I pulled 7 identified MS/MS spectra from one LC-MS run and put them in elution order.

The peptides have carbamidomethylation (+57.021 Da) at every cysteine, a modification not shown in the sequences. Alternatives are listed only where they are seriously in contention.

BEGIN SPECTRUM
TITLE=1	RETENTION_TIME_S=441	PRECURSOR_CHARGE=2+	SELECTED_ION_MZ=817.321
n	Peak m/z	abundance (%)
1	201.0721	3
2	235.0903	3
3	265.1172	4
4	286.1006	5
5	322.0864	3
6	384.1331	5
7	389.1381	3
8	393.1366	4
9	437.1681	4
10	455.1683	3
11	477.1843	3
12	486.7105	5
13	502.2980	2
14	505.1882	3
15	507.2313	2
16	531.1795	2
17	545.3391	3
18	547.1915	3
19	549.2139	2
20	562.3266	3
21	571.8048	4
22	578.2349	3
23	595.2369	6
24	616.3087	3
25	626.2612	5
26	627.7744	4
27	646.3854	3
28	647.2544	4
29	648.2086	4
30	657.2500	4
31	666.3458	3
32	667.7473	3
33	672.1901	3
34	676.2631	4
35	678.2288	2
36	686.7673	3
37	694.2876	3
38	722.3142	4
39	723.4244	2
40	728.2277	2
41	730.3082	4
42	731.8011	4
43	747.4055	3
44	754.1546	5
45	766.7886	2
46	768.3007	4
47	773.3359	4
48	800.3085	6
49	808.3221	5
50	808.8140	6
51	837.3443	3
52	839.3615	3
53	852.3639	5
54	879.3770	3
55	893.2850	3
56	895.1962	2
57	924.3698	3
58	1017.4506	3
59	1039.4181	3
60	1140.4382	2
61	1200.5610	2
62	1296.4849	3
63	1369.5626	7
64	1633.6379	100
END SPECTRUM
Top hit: TYGDGTDSDSQMNSR
How sure: 90%
Species: Saccharomyces cerevisiae | Order not shown by the fragments: G3-D4, S10-Q11, M12-R15
Peak identities: 265.1172 b2 | 437.1681 b4 | 507.2313 y4 | 595.2369 b6 | 676.2631 y13-H2O++ | 722.3142 y6 | 766.7886 y14++ | 808.3221 p-H2O++ | 808.8140 p-NH3++ | 837.3443 y7 | 924.3698 y8 | 1039.4181 y9 | 1140.4382 y10

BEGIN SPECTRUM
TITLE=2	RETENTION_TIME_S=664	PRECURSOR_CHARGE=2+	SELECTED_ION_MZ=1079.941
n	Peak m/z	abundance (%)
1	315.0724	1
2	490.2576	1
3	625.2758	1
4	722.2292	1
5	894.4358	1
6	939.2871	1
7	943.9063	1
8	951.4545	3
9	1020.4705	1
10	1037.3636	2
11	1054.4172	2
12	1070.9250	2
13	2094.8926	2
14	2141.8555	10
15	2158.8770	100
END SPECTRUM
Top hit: CNGQDM(ox)SEVGNGPGSYDISR
How sure: 90%
Species: Saccharomyces cerevisiae | Order not shown by the fragments: C1-M6, S7-V9, G10-N11, P13-Y16, D17-R20
Peak identities: 315.0724 b3-NH3 | 490.2576 y4 | 722.2292 b6 | 894.4358 y8 | 951.4545 y9 | 1037.3636 b9 | 1070.9250 p-H2O++ | 2158.8770 p

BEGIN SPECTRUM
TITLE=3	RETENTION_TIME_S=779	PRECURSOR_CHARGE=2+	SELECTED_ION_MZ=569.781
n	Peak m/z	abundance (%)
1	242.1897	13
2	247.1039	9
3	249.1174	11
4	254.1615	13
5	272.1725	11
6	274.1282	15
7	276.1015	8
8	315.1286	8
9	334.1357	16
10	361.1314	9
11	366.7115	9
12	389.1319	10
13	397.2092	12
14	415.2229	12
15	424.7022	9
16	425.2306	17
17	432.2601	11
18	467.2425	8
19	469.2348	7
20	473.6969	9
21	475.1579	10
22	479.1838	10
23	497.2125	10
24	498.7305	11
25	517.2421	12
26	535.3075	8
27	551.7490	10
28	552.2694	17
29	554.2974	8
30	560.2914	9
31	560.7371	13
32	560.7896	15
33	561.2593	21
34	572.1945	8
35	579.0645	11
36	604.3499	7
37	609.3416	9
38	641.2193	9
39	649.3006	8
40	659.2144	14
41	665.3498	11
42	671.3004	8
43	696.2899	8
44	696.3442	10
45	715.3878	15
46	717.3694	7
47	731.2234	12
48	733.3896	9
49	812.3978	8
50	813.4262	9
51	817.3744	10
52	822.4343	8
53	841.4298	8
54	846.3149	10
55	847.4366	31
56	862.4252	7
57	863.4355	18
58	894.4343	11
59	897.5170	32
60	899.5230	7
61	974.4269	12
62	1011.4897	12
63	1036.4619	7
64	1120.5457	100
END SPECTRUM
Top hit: QYNEACLLK
How sure: 90%
Species: Saccharomyces cerevisiae | Order not shown by the fragments: Q1-Y2, A5-K9
Peak identities: 415.2229 y7-H2O++ | 561.2593 p-NH3++ | 604.3499 y5 | 715.3878 y6-H2O | 733.3896 y6 | 847.4366 y7 | 974.4269 b8-H2O

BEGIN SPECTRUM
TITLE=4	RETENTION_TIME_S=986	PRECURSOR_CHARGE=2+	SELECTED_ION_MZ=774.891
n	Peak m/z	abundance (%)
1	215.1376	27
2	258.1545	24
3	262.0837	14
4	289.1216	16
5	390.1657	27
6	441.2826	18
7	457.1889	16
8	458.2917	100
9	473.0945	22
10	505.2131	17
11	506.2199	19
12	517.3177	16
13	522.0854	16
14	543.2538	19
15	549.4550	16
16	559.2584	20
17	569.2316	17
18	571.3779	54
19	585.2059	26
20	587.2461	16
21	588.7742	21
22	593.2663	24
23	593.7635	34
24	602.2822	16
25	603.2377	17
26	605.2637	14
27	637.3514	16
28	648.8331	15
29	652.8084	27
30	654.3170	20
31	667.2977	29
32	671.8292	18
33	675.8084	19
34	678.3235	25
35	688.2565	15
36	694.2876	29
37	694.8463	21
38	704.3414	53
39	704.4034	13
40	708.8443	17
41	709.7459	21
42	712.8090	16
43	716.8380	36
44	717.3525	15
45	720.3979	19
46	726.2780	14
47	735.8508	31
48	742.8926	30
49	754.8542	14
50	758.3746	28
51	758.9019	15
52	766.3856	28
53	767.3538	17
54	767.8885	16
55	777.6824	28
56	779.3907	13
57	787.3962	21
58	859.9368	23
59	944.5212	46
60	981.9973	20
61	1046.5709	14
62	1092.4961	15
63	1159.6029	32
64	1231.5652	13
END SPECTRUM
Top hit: EIM(ox)NTQMNIPTLK
How sure: 90%
Species: Saccharomyces cerevisiae | Order not shown by the fragments: E1-M3, N4-T5, Q6-N8, P10-K13
Peak identities: 215.1376 a2 | 390.1657 b3 | 458.2917 y4 | 571.3779 y5 | 587.2461 b5-H2O | 605.2637 b5 | 766.3856 p-NH3++ | 944.5212 y8 | 1159.6029 y10

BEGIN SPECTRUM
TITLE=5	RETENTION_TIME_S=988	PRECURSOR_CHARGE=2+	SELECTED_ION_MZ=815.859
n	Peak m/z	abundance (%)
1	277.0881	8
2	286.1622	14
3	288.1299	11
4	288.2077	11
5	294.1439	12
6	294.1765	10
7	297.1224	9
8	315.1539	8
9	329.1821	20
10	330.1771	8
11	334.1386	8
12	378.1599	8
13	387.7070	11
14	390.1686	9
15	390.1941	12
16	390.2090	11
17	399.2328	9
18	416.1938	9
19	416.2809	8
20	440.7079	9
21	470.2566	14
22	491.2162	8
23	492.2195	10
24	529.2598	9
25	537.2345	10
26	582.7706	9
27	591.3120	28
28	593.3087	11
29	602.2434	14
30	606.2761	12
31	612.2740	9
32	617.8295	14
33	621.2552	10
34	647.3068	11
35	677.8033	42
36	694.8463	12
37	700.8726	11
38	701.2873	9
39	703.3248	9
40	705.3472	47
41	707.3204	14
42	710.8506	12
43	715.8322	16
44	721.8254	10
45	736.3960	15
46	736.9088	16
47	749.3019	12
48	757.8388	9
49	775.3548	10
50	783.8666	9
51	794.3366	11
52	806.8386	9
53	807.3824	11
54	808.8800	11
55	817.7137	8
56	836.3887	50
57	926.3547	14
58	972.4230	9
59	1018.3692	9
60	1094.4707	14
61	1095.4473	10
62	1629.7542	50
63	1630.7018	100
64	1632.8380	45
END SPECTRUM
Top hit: EFLM(ox)EEMNSTDLR
How sure: 99%
Species: Saccharomyces cerevisiae | Order not shown by the fragments: E1-F2, S9-D11, L12-R13
Peak identities: 288.2077 y2 | 390.1686 int LM(ox)E | 390.2090 b3 | 537.2345 b4 | 591.3120 y5 | 621.2552 y10++ | 677.8033 y11++ | 705.3472 y6 | 806.8386 p-H2O++ | 836.3887 y7 | 926.3547 b7 | 1094.4707 y9 | 1630.7018 p

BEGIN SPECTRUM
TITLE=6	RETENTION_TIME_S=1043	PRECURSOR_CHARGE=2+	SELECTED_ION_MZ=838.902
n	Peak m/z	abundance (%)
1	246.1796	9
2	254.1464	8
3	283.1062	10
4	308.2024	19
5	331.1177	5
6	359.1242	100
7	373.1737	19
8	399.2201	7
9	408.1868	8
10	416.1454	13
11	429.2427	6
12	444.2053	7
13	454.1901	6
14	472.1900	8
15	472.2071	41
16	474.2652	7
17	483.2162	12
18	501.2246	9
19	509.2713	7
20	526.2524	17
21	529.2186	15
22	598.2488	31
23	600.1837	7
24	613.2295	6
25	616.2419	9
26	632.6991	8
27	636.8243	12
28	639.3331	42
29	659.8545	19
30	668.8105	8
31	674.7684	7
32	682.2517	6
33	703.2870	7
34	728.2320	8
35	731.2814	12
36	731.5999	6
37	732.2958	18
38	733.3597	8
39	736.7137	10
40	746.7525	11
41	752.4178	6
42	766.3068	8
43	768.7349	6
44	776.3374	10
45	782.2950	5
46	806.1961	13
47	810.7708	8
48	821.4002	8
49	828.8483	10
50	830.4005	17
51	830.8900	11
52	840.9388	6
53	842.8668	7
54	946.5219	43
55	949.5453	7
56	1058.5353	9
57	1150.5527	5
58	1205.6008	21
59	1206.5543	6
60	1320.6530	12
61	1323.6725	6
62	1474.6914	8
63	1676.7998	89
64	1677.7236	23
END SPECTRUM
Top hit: DGGEIGSDPPILESYK
How sure: 90%
Species: Saccharomyces cerevisiae | Order not shown by the fragments: D1-E4, S7-D8, E13-K16
Peak identities: 359.1242 b4 | 373.1737 int IGSD | 444.2053 a5 | 454.1901 b5-H2O | 472.2071 b5 | 526.2524 y4 | 529.2186 b6 | 598.2488 b7-H2O | 639.3331 y5 | 659.8545 y12++ | 703.2870 a8 | 731.2814 b8 | 752.4178 y6 | 830.4005 p-NH3++ | 946.5219 y8 | 1205.6008 y11 | 1676.7998 p

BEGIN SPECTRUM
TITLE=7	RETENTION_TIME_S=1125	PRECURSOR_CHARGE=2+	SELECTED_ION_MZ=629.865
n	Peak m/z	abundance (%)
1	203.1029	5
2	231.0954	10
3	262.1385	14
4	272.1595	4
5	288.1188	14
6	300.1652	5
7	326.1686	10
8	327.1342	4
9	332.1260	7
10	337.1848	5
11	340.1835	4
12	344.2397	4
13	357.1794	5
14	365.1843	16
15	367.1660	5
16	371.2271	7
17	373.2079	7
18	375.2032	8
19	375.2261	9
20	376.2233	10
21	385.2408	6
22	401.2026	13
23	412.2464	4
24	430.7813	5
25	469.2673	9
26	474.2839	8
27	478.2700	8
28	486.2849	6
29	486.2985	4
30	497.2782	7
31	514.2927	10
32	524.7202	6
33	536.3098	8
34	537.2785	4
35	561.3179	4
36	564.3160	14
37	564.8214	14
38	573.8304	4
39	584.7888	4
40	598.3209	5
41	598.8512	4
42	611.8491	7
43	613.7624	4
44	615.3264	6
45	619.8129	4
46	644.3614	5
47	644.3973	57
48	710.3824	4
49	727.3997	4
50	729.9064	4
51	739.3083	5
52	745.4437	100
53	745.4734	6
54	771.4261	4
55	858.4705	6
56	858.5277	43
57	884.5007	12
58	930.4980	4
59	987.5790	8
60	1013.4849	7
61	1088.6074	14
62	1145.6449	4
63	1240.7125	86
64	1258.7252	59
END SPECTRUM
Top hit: IGTELTGLVIDK
How sure: 99%
Species: Saccharomyces cerevisiae | Order not shown by the fragments: G7-L8, D11-K12
Peak identities: 203.1029 int TE-CO | 231.0954 int TE | 262.1385 y2 | 272.1595 b3 | 288.1188 int GTE | 371.2271 int TGLV | 373.2079 a4 | 375.2261 y3 | 385.2408 int LTGL | 401.2026 b4 | 474.2839 y4 | 514.2927 b5 | 536.3098 y10-NH3++ | 564.3160 y11-H2O++ | 564.8214 y11-NH3++ | 615.3264 b6 | 644.3973 y6 | 745.4437 y7 | 858.5277 y8 | 884.5007 b9 | 987.5790 y9 | 1088.6074 y10 | 1145.6449 y11 | 1258.7252 p

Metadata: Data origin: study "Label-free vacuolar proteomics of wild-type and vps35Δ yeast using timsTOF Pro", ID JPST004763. The sample material stems from Saccharomyces cerevisiae. Vacuoles were isolated from wild-type and vps35 deletion Saccharomyces cerevisiae grown to stationary phase and analysed by label-free proteomics. The aim was to identify retromer cargoes that accumulate in vacuoles when the retromer subunit Vps35 is missing. Isolated vacuoles digested with the iST kit; label-free DDA-PASEF on a timsTOF Pro; searched against UniProt yeast with PEAKS Studio X at 1% FDR. Conditions of this sample: strain: BY4741; material: isolated vacuoles; genotype: wild type; time: stationary phase. Digestion enzyme: trypsin. Spectra from timsTOF Pro.